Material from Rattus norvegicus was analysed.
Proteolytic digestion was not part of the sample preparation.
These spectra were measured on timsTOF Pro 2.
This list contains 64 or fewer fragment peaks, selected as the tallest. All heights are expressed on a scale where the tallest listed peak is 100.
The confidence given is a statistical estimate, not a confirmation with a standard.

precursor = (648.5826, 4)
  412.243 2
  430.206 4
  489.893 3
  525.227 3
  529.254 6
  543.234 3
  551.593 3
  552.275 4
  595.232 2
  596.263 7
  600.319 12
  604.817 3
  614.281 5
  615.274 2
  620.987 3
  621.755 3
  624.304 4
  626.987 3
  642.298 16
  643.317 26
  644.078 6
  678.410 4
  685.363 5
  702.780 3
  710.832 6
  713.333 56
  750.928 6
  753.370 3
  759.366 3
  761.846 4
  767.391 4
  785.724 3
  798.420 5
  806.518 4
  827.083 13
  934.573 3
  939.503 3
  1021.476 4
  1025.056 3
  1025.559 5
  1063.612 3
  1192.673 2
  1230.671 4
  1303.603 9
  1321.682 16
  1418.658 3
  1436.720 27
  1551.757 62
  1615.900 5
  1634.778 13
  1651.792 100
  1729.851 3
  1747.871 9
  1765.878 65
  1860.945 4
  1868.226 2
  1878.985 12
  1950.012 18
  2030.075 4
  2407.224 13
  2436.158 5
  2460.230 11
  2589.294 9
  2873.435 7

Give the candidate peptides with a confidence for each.
[+42.0106]-AADDKVAILTDDEEEQKRKYVL [confident, 99%]

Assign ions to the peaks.
525.23 b(5)-H2O, 543.23 b(5), 551.59 y(13)+++, 624.30 b(6)-H2O, 626.99 y(15)+++, 642.30 b(6), 644.08 p-H2O++++, 678.41 y(5), 713.33 b(7), 767.39 y(12)-H2O++, 806.52 y(6), 934.57 y(7), 939.50 b(9), 1025.06 y(17)++, 1025.56 y(17)++ iso1, 1063.61 y(8), 1192.67 y(9), 1230.67 y(21)-H2O++, 1321.68 y(10), 1418.66 y(11)-H2O, 1436.72 y(11), 1551.76 y(12), 1634.78 y(13)-H2O, 1747.87 y(14)-H2O, 1765.88 y(14), 1860.95 y(15)-H2O, 1878.99 y(15), 1950.01 y(16), 2407.22 y(20), 2460.23 b(21)

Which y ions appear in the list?
y5, y6, y7, y8, y9, y10, y11, y12, y13, y14, y15, y16, y17 and y20.

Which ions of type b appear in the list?
b5, b6, b7, b9 and b21.

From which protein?
Major facilitator superfamily domain-containing protein 6 (Mfsd6, A6INV8), residues 2 to 23.

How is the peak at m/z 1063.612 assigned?
Identity of m/z 1063.612: y(8) - the last 8 residues (EQKRKYVL), charge 1+.